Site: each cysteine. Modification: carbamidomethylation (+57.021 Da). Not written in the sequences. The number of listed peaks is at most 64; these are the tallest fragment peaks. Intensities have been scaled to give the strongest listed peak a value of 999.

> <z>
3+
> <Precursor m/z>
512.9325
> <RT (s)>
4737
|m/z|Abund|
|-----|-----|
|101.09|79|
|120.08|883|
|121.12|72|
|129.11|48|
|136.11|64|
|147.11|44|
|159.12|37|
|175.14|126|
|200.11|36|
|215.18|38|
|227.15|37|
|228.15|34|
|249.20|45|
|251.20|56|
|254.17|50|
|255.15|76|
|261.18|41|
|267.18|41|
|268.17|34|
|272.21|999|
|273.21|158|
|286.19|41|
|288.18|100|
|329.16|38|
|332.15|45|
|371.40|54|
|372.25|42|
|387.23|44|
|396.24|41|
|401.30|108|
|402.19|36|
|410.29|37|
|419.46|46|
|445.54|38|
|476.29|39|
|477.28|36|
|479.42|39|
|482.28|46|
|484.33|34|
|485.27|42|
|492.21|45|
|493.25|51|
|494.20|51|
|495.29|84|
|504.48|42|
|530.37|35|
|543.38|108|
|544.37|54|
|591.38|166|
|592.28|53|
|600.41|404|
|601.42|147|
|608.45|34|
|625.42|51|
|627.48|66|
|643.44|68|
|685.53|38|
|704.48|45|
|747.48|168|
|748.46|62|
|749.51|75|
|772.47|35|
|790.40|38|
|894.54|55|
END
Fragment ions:
ion	m/z
imm. F	120.08
y1	175.14
y2	272.21
y3	387.23
y9-H2O^2+	495.29
y9^2+	504.48
b6	530.37
y5	543.38
y6	600.41
y6 iso1	601.42
b7	643.44
y7	747.48
y7 iso1	748.46
b8-H2O	772.47
b8	790.40
y8	894.54
Rank 1: GSQVSALFFGGVDPR
Match probability: 99%
Mods: none
Molecular formula: C69H105N19O21
Precursor mass error: +1.6 ppm
Intensity explained: 56%
Cleavages seen: 8 of 14
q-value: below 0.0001
Order taken from the database: G1-A6, G11-V12

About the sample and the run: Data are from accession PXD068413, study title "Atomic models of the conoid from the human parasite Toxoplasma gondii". In terms of species, the sample is from Toxoplasma gondii. Digestion was done with trypsin. The mass spectrometer was Orbitrap Eclipse. MS2 resolution: low (0.5 m/z tolerance).